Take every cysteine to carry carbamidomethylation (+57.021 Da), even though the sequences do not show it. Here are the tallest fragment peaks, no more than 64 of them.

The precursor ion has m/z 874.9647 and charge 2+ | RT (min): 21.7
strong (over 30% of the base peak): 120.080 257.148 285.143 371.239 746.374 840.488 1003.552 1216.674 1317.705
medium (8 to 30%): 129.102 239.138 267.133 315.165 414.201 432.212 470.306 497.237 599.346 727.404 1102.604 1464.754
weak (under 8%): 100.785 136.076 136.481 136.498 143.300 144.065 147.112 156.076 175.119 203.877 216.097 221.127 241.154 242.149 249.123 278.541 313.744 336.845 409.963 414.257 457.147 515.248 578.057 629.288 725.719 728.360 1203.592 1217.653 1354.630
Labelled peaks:
- 175.12: y1
- 371.24: y3
- 470.31: y4
- 599.35: y5
- 727.40: y6
- 840.49: y7
- 1003.55: y8
- 1102.60: y9
- 1216.67: y10
- 1317.71: y11
- 1464.75: y12
- 285.14: b2
- 432.21: b3
- 746.37: b6
- 267.13: b2-18
- 414.20: b3-18
- 515.25: b4-18
- 629.29: b5-18
- 728.36: b6-18
- 144.07: a1
- 257.15: a2
- 216.10: int TN
- 221.13: int FT-28
- 242.15: int LQ
- 249.12: int FT
- 315.17: int TNV
- 120.08: imm F
- 136.08: imm Y
Possible peptides:
#1 (+42.01)-ELFTNVYLQEVPVR (70%)
#2 something unlisted (30%)

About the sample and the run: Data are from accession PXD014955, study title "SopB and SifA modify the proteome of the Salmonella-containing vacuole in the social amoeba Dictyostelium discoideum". Species listed for the study: Dictyostelium discoideum and Salmonella enterica subsp. enterica serovar Typhimurium str. 14028S. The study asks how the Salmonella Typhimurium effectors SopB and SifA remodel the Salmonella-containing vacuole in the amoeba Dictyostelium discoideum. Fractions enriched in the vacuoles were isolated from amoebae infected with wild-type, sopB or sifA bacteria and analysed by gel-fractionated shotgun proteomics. Sample details: fraction: gel slice 7. The protease here was trypsin. Instrument: Q Exactive (fragmentation by HCD).